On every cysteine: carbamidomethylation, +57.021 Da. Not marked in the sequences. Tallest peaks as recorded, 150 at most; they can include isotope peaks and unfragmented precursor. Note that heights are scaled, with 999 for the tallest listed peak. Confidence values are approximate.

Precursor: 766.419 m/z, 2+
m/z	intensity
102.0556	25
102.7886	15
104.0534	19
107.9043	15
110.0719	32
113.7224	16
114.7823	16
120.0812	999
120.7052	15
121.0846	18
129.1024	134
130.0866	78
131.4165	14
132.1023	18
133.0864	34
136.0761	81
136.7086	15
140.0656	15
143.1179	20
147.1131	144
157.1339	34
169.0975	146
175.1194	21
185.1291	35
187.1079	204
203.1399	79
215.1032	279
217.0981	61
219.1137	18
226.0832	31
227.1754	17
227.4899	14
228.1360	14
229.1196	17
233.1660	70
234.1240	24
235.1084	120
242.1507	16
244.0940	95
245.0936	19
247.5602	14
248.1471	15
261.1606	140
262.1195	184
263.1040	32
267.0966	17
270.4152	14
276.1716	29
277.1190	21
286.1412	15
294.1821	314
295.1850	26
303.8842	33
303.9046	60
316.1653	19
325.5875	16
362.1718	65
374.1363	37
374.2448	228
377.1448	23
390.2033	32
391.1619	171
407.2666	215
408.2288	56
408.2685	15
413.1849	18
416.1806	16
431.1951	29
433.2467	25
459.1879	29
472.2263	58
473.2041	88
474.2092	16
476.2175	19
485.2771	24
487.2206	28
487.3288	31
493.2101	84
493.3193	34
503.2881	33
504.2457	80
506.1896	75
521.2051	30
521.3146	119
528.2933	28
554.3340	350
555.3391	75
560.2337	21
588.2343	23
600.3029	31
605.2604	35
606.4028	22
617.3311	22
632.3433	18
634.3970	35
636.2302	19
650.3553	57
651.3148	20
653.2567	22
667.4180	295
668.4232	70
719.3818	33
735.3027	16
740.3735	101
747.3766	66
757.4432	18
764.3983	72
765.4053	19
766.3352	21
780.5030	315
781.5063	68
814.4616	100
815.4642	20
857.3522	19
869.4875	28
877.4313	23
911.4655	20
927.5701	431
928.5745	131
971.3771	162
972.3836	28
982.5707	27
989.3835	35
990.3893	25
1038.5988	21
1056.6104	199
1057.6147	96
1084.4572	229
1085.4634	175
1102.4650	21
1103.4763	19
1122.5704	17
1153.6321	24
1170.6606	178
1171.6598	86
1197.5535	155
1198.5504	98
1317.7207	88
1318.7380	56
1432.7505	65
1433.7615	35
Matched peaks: 147.1131 y1 +K, 294.1821 y2 +F, 407.2666 y3 +I, 554.3340 y4 +F, 667.4180 y5 +L, 780.5030 y6 +L, 927.5701 y7 +F, 1056.6104 y8 +E, 1170.6606 y9 +N, 1317.7207 y10 +F, 1432.7505 y11 +D, 215.1032 b2 +VD, 362.1718 b3 +F, 476.2175 b4 +N, 605.2604 b5 +E, 129.1024 y1-H2O, 130.0866 y1-NH3, 276.1716 y2-H2O, 1038.5988 y8-H2O, 1153.6321 y9-NH3, 650.3553 y10-H2O 2+, 459.1879 b4-NH3, 588.2343 b5-NH3, 735.3027 b6-NH3, 187.1079 a2, 226.0832 internal-NE-H2O, 227.1754 internal-LL, 233.1660 internal-FL-CO, 234.1240 internal-FN-CO, 235.1084 internal-DF-CO, 244.0940 internal-NE, 261.1606 internal-FL, 262.1195 internal-FN, 263.1040 internal-DF, 277.1190 internal-EF, 374.2448 internal-FLL, 377.1448 internal-DFN, 390.2033 internal-EFL, 391.1619 internal-FNE, 408.2288 internal-FIF, 487.3288 internal-LLFI, 503.2881 internal-EFLL, 504.2457 internal-NEFL, 506.1896 internal-DFNE, 521.3146 internal-FLLF, 102.0556 imm. E, 120.0812 imm. F, 121.0846 imm. F iso1, 295.1850 y2 iso1, 408.2685 y3 iso1, 555.3391 y4 iso1, 668.4232 y5 iso1, 781.5063 y6 iso1, 928.5745 y7 iso1, 1057.6147 y8 iso1, 1171.6598 y9 iso1, 1433.7615 y11 iso1
Peptide call: VDFNEFLLFIFK
Reliability: secure, 99%
Modifications: none | Chemical formula: C78H110N14O18 | Explained intensity: 67% | Bonds covered: 11 of 11 | From protein: Trichohyalin (TCHH, Q07283) | Location: 69-80 | Taxon: Homo sapiens

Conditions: The origin of the sample is Homo sapiens. Sample conditions: material: stimulated saliva; extract: LysC and trypsin digest; method: nano-LC C18 reversed phase, Q Exactive HF, top12 DDA HCD. Proteins were digested with trypsin. Which fragmentation method? HCD.